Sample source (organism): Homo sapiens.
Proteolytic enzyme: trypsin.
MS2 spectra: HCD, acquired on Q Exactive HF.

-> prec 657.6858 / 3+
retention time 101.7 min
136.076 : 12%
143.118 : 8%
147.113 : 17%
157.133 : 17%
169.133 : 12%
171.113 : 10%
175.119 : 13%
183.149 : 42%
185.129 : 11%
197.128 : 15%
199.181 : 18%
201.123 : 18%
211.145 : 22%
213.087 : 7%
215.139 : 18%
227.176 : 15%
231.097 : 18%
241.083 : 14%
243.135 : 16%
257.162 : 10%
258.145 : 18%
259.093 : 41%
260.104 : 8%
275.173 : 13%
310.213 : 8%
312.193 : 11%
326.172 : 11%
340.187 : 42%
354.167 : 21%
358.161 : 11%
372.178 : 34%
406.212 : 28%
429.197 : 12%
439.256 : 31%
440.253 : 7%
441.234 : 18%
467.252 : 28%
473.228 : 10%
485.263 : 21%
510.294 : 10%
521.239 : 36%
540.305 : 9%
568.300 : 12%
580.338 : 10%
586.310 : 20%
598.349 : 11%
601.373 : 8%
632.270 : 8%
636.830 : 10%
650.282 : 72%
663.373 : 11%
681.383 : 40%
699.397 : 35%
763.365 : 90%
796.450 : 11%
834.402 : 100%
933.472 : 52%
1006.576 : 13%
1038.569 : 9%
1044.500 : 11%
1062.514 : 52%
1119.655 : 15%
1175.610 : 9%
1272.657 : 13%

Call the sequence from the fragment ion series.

The neutral mass is 1970.036 Da for the 3+ precursor at m/z 657.6858.

y series, read from the C-terminus, starting from water plus a proton (19.018):
y1 147.113: +128.095 = K
y2 275.173: +128.060 = Q
y3 406.212: +131.039 = M
y4 521.239: +115.027 = D
y5 650.282: +129.043 = E
y6 763.365: +113.083 = L/I
y7 834.402: +71.037 = A
y8 933.472: +99.070 = V
y9 1062.514: +129.042 = E
y10 1175.610: +113.096 = L/I
y11 1272.657: +97.047 = P
Remainder from the last y ion to MH+: 698.39 = an unresolved gap

b series, N-terminal end first, starting from the mass of a proton (1.007):
b2 259.093: +258.086 = a mass that would fit E + E
b3 372.178: +113.085 = L/I
b4 485.263: +113.085 = L/I
b5 598.349: +113.086 = L/I
b6 699.397: +101.048 = T
b7 796.450: +97.053 = P
b9 1038.569: +242.119 = a gap, perhaps E + L/I, or K + N, or N + Q

Putting the steps together: <gap 258.086>LLLTPLEVALEDMQK. This is not a full sequence. L stands for leucine or isoleucine, which have the same mass.

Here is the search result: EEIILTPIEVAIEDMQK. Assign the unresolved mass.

Gap 258.086 -> EE (258.085)
Total: 1970.028 Da calculated, 1970.036 Da from the precursor.

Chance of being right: 0.99
Interpreted peaks:
834.402  y7
763.365  y6
650.282  y5
1062.514  y9
933.472  y8
340.187  internal PIE
183.149  internal PI-CO
259.093  b2
681.383  b6-H2O
521.239  y4
699.397  b6
372.178  b3
439.256  internal PIEV
467.252  b4-H2O
406.212  y3
211.145  internal PI
354.167  b3-H2O
485.263  b4
231.097  a2
258.145  y2-NH3
215.139  internal LT
199.181  internal II-CO
441.234  internal TPIE
147.113  y1
157.133  internal AI-CO
243.135  internal EI
227.176  internal II
197.128  internal LT-H2O
241.083  b2-H2O
1272.657  y11
275.173  y2
429.197  internal AIED
796.450  b7
1044.500  y9-H2O
358.161  internal IED
185.129  internal AI
598.349  b5
312.193  internal LTP
257.162  y2-H2O
171.113  internal VA
580.338  b5-H2O
510.294  internal PIEVA
636.830  y11^2
1038.569  b9
1175.610  y10
143.118  internal VA-CO
632.270  y5-H2O